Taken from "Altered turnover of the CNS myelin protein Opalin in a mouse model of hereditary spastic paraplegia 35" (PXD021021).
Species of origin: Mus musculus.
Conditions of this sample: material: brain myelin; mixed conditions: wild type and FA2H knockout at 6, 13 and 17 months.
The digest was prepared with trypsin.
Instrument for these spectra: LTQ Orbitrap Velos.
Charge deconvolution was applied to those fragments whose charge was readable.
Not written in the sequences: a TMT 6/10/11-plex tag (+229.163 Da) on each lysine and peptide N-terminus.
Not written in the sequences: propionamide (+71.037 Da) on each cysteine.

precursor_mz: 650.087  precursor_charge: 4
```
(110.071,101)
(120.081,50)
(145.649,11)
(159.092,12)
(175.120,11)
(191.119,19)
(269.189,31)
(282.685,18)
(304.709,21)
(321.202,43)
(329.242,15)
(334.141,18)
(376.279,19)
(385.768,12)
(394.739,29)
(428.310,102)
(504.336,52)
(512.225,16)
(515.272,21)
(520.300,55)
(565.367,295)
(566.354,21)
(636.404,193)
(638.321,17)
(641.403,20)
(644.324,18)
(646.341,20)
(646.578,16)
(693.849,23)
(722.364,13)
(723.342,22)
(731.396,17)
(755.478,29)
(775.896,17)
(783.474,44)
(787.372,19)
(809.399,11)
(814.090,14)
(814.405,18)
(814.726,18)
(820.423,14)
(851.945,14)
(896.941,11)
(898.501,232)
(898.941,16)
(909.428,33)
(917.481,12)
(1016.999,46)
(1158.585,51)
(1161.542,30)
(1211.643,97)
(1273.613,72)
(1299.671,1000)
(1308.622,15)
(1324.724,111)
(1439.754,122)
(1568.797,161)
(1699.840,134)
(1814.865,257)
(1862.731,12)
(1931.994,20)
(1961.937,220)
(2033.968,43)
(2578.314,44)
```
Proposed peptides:
#1 VVHAFDMEDLGDKAVYCR, 99%
Modifications: only the fixed ones
Elemental formula: C109[13C]8H183N27[15N]2O33S2
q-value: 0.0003
From protein: CDGSH iron-sulfur domain-containing protein 1 (Cisd1, Q91WS0)
Neutral mass: 2596.319 Da
Residues whose order the peaks leave open: K13-V15, Y16-C17
Marked peaks: 175.120 (y1), 512.225 (y3), 520.300 (y6(2+)), 1211.643 (y8), 1324.724 (y9), 1439.754 (y10), 1568.797 (y11), 1699.840 (y12), 1814.865 (y13), 1961.937 (y14), 1016.999 (y15(2+)), 329.242 (b1), 428.310 (b2), 565.367 (b3), 636.404 (b4), 783.474 (b5), 898.501 (b6), 515.272 (b7(2+)), 1158.585 (b8), 1273.613 (b9), 693.849 (b10(2+)), 722.364 (b11(2+)), 775.896 (y11-18(2+)), 755.478 (a5), 334.141 (internal AFD), 110.071 (imm. H), 120.081 (imm. F)